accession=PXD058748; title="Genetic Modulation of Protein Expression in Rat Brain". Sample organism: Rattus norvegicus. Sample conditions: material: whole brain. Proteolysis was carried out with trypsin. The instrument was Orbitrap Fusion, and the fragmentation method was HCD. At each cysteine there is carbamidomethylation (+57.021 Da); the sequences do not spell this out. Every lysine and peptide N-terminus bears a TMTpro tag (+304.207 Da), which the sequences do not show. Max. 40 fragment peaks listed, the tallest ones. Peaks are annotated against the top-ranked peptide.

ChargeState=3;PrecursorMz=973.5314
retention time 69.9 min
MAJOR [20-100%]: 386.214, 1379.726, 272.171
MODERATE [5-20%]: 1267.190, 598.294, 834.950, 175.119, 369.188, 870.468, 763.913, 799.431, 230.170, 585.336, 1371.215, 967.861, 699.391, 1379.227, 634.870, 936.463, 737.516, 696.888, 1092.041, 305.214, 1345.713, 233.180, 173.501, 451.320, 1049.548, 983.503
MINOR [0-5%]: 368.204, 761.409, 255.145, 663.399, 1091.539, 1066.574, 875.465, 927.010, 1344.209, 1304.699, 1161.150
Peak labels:
y1 +R 175.119
y2 +P 272.171
y3 +N 386.214
y5 +PD 598.294
y9 1066.574
y13²⁺ 696.888
y14²⁺ +E 761.409
y16²⁺ +VE 875.465
y18²⁺ +SE 983.503
y20²⁺ +SE 1091.539
b1 +K 737.516
b5²⁺ 585.336
b6²⁺ +V 634.870
b7²⁺ +E 699.391
b8²⁺ +E 763.913
b9²⁺ +A 799.431
b10²⁺ +A 834.950
b11²⁺ +A 870.468
b12²⁺ +I 927.010
b16²⁺ 1161.150
b18²⁺ +PD 1267.190
y2-NH3 255.145
y3-H2O 368.204
y3-NH3 369.188
y8-NH3 936.463
y9-NH3 1049.548
y12-NH3 1304.699
precursor-NH3³⁺ 967.861
tag ion 305.214
y20²⁺ M+1 1092.041
Suggested sequence: KSESEVEEAAAIIAQRPDNPR (prob. 99%)
PTMs: only the fixed ones; Theoretical neutral mass: 2917.5754 Da; Mass error: -1.1 ppm; Bond coverage: 14 of 20; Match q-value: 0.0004; From protein: Drebrin (Dbn1, Q07266); Position in protein: 271-291; Taxon: Rattus norvegicus; Order not shown by the fragments: S2-E3, S4-E5, I13-R16, P17-D18